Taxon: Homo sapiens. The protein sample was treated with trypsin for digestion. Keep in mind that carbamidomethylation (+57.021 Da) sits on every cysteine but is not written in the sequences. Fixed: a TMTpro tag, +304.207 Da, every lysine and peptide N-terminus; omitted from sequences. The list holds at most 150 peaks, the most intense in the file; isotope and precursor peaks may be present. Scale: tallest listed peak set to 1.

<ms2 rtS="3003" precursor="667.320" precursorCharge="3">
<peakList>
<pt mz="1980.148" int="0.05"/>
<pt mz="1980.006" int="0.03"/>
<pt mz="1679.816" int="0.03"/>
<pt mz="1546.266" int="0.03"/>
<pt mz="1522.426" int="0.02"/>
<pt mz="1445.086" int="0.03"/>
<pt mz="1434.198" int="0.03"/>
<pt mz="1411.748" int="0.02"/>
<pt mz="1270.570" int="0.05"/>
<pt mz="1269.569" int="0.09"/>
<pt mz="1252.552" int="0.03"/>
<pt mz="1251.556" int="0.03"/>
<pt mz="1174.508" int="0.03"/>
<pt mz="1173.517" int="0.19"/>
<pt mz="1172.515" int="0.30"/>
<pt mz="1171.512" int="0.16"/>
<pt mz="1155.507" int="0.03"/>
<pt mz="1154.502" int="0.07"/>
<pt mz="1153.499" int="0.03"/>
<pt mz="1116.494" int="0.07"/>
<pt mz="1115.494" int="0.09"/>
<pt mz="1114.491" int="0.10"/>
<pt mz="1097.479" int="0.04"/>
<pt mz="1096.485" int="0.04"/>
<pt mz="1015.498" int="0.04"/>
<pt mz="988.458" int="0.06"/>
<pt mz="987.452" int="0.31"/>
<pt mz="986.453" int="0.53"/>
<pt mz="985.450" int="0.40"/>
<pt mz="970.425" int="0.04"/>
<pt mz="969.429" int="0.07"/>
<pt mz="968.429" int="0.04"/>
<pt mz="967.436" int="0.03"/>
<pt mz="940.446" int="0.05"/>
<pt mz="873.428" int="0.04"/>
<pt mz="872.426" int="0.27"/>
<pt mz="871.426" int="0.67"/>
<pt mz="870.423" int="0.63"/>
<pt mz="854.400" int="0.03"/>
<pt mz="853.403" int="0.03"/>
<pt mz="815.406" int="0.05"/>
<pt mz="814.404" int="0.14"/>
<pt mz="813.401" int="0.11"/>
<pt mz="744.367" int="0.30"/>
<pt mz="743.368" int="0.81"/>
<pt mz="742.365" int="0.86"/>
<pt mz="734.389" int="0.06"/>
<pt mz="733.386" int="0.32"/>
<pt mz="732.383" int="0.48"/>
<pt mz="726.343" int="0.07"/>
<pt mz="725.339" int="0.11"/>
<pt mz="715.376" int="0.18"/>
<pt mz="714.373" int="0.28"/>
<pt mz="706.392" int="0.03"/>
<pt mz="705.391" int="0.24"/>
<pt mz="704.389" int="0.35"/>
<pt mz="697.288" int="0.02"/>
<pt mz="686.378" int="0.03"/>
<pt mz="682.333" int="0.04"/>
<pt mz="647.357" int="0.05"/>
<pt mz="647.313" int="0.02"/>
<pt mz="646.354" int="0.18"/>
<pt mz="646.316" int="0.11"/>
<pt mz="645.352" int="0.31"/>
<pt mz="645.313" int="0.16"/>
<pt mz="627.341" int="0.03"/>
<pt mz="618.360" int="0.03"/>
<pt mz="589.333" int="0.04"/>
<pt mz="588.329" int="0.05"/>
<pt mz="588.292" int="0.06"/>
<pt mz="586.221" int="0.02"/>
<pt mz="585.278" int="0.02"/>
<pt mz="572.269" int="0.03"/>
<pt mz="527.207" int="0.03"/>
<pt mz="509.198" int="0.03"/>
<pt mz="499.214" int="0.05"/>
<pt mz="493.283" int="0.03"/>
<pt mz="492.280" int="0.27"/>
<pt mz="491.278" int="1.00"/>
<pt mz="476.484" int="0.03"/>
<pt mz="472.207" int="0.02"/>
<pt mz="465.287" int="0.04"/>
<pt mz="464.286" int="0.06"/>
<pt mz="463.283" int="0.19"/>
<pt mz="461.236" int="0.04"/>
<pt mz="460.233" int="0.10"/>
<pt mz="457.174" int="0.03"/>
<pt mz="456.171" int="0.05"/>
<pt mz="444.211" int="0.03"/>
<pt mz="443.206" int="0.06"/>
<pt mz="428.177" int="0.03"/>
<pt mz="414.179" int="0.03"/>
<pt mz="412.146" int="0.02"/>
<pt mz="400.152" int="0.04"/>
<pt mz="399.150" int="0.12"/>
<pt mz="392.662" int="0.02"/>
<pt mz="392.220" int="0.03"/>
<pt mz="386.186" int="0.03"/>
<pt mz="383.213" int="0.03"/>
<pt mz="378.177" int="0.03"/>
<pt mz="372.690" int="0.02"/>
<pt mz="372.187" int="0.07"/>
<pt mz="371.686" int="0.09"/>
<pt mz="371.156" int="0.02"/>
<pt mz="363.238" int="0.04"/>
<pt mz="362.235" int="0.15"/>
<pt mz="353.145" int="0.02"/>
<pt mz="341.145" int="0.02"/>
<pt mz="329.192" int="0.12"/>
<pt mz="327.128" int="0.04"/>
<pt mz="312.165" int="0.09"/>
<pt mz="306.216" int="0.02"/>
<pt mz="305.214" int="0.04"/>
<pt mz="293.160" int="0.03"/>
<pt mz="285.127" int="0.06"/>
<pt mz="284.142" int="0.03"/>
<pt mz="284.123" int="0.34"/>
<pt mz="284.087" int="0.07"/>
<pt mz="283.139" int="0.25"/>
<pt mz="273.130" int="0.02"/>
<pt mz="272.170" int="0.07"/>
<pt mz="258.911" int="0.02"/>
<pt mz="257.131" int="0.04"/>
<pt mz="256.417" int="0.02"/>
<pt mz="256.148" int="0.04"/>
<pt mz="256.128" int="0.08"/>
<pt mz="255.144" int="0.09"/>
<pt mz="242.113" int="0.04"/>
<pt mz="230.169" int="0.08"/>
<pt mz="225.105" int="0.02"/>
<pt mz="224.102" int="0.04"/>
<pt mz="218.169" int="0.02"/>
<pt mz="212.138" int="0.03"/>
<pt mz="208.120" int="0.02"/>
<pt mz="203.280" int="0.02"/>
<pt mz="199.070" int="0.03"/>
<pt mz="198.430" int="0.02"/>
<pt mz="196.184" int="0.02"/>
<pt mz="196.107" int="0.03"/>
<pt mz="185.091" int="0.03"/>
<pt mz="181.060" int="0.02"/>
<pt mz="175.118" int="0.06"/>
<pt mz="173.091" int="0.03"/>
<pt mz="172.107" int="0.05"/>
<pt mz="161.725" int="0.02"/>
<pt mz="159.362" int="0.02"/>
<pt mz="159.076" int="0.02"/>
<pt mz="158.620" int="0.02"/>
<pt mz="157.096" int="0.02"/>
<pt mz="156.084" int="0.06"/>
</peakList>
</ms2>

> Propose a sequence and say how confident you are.
GEPGSPGEN[Deamidated]GAPGQMGPR
Confidence: confident

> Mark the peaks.
157.096 → int SP-28
175.118 → y1
185.091 → int SP
224.102 → int PGS-18
242.113 → int PGS
255.144 → y2-17
272.170 → y2
283.139 → int PGQ
284.123 → int EPG
284.142 → int PGQ M+1
285.127 → int EPG M+1
305.214 → intact tag
312.165 → y3-17
329.192 → y3
341.145 → int N[Deamidated]GAP
362.235 → b1
363.238 → b1 M+1
371.156 → int EPGS
371.686 → y7(2+)
372.187 → y7(2+) M+1
372.690 → y7(2+) M+2
399.150 → int PGEN[Deamidated]
400.152 → int PGEN[Deamidated] M+1
414.179 → int PGQM
443.206 → y4-17
444.211 → y4-17 M+1
456.171 → int PGEN[Deamidated]G
457.174 → int PGEN[Deamidated]G M+1
460.233 → y4
461.236 → y4 M+1
463.283 → a2
464.286 → a2 M+1
465.287 → a2 M+2
491.278 → b2
492.280 → b2 M+1
493.283 → b2 M+2
527.207 → int PGEN[Deamidated]GA
588.292 → y5
588.329 → b3
589.333 → b3 M+1
627.341 → b4-18
645.313 → y6
645.352 → b4
646.316 → y6 M+1
646.354 → b4 M+1
647.313 → y6 M+2
647.357 → b4 M+2
704.389 → a5
705.391 → a5 M+1
706.392 → a5 M+2
714.373 → b5-18
715.376 → b5-18 M+1
725.339 → y7-17
726.343 → y7-17 M+1
732.383 → b5
733.386 → b5 M+1
734.389 → b5 M+2
742.365 → y7
743.368 → y7 M+1
744.367 → y7 M+2
813.401 → y8
853.403 → y9-17
854.400 → y9-17 M+1
870.423 → y9
871.426 → y9 M+1
872.426 → y9 M+2
873.428 → y9 M+3
968.429 → y10-17
985.450 → y10
1015.498 → b8
1096.485 → y11-18
1097.479 → y11-18 M+1
1114.491 → y11
1115.494 → y11 M+1
1116.494 → y11 M+2
1153.499 → y12-18
1171.512 → y12

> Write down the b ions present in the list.
b1, b2, b3, b4, b5 and b8.

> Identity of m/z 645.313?
For m/z 645.313, the assignment is y6: the last 6 residues (GQMGPR), charge 1+.